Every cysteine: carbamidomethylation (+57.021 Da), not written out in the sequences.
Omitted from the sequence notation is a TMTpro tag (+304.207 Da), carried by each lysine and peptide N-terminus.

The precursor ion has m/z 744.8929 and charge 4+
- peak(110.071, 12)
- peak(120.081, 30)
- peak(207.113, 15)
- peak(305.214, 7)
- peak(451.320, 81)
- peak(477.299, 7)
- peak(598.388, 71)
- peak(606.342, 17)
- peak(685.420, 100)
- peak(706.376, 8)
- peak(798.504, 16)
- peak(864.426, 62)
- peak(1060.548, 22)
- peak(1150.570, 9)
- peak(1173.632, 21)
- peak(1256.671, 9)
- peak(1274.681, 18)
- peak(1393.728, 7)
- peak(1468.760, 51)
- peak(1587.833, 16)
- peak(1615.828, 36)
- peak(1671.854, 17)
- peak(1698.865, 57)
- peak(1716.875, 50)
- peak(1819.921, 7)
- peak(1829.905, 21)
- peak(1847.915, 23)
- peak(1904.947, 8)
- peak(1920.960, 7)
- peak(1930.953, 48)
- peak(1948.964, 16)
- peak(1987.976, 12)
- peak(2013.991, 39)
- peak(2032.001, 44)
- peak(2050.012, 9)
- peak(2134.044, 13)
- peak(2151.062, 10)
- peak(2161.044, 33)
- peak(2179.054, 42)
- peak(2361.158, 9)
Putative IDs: {"TAEEEPVITHGFTMTTEISFK": "99%"}
Modified residues: only the fixed ones | Formula: C121[13C]14H212N26[15N]4O42S | Calculated mass: 2975.5447 Da | Precursor mass error: -0.7 ppm | Bond coverage: 17 of 20 | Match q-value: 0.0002 | Protein match: 1-phosphatidylinositol 4,5-bisphosphate phosphodiesterase beta-1 (Plcb1, P10687) | Residues: 369-389 | Observed mass: 2975.542 Da
Labelled peaks:
* 110.071 = Imm-H
* 120.081 = Imm-F
* 305.214 = intact tag
* 451.320 = y1
* 477.299 = b2
* 598.388 = y2
* 606.342 = b3
* 685.420 = y3
* 706.376 = b10++
* 798.504 = y4
* 864.426 = b5
* 1060.548 = b7
* 1173.632 = b8
* 1256.671 = b9-H2O
* 1274.681 = b9
* 1393.728 = b10-H2O
* 1468.760 = b11
* 1587.833 = a12
* 1615.828 = b12
* 1698.865 = b13-H2O
* 1716.875 = b13
* 1819.921 = a14
* 1829.905 = b14-H2O
* 1847.915 = b14
* 1920.960 = a15
* 1930.953 = b15-H2O
* 1948.964 = b15
* 2032.001 = b16-H2O
* 2050.012 = b16
* 2151.062 = a17
* 2161.044 = b17-H2O
* 2179.054 = b17
* 2361.158 = b19-H2O

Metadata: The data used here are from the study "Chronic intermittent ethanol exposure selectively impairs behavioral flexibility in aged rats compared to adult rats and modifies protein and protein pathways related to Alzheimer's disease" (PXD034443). Taxonomy: Rattus norvegicus. enzyme=trypsin. The experiment used Q Exactive HF as its mass spectrometer.